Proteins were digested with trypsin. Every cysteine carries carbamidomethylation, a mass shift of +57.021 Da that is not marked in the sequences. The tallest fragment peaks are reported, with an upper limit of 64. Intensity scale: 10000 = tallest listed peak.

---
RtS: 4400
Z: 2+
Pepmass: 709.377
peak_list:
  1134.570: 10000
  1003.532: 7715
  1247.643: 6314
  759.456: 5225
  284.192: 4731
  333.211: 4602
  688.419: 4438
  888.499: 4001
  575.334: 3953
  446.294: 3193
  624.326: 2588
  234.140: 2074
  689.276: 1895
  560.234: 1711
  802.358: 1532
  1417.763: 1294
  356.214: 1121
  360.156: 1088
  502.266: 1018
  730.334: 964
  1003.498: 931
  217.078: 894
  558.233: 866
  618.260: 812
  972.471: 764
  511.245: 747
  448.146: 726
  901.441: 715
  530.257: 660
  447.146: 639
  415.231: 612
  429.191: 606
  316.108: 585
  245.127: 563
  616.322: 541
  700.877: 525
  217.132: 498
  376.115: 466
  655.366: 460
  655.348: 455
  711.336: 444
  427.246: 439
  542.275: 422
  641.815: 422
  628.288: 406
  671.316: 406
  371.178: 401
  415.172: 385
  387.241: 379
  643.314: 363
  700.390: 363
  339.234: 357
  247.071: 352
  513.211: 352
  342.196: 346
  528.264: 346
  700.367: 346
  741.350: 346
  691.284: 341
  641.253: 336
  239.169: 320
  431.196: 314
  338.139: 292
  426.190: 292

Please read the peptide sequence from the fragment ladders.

For the precursor at m/z 709.377 in charge state 2+, the neutral mass is 1416.739 Da.

Stepping through the y ions from the C-terminus, beginning from water plus a proton (19.018):
y2 234.140: +215.122 = a mass that would fit K + S
y3 333.211: +99.071 = V
y4 446.294: +113.083 = L/I
y5 575.334: +129.040 = E
y6 688.419: +113.085 = L/I
y7 759.456: +71.037 = A
y8 888.499: +129.043 = E
y9 1003.532: +115.033 = D
y10 1134.570: +131.038 = M
y11 1247.643: +113.073 = L/I
Gap between the last y ion and the whole peptide (MH+): 170.10 = a mass that would fit A + V, or G + L/I

b ladder, read from the N-terminal end, beginning with a proton (1.007):
b? 284.192: +283.185 = unidentified residues
b? 415.231: +131.039 = M
b? 530.257: +115.026 = D
b? 730.334: +200.077 = a mass that would fit A + E
b? 972.471: +242.137 = a mass that would fit E + L/I, or K + N

Result: [170.10 Da]LMDEALELV[215.122 Da], incomplete where a mass is shown. Each L may be isoleucine.

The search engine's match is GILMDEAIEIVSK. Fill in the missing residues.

Gap 170.10 -> GI (170.106)
Gap 215.122 -> SK (215.127)
Calculated mass 1416.753 Da; observed 1416.739 Da.

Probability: 99%
Peaks accounted for:
1134.570: y10
1003.532: y9
1247.643: y11
759.456: y7
284.192: b3
333.211: y3
688.419: y6
888.499: y8
575.334: y5
446.294: y4
624.326: y11²⁺
234.140: y2
356.214: internal IEI
360.156: internal LMD
502.266: y9²⁺
730.334: b7
972.471: b9
530.257: b5
415.231: b4
700.877: prec-NH3²⁺
376.115: internal MDE
387.241: a4
247.071: internal MD
700.367: prec-H2O²⁺